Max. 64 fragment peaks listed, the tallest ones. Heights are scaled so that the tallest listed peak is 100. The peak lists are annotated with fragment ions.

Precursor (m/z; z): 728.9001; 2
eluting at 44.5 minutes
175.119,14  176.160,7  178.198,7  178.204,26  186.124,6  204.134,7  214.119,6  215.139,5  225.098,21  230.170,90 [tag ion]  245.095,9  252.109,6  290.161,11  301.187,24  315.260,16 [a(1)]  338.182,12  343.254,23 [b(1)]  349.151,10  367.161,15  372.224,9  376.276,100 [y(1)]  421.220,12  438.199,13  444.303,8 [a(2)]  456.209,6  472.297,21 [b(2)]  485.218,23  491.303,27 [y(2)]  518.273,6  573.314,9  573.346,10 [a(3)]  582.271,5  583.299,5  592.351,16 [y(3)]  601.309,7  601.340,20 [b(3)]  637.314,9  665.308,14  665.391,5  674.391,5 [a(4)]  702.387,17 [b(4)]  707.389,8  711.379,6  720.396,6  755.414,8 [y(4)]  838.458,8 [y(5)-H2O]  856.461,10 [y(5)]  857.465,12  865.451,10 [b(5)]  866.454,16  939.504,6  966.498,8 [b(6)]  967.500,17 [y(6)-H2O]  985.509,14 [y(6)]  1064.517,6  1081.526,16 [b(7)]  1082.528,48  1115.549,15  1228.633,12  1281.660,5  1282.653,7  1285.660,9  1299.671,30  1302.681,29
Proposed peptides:
  [TMT6plex]-LEETYTN[Deamidated]K[TMT6plex] (99%)
PTMs: a TMT 6/10/11-plex tag on the N-terminus, deamidation on N7 and a TMT 6/10/11-plex tag on K8 | Chemical formula: C59[13C]8H107N11[15N]2O22 | Cleavages seen: 7 of 7 | Neutral mass: 1455.786 Da

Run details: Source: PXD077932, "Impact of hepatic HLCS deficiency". Organism: Mus musculus. Sample details: run type: fraction series; material: liver; genotype: Hlcs floxed; time: 24 h fasted; tmt mix: eGFP-injected control and iCre-injected Hlcs liver knockout; fraction: 16. Enzymatic digestion was performed using trypsin. Spectra were acquired by HCD fragmentation; the instrument was Orbitrap Fusion Lumos.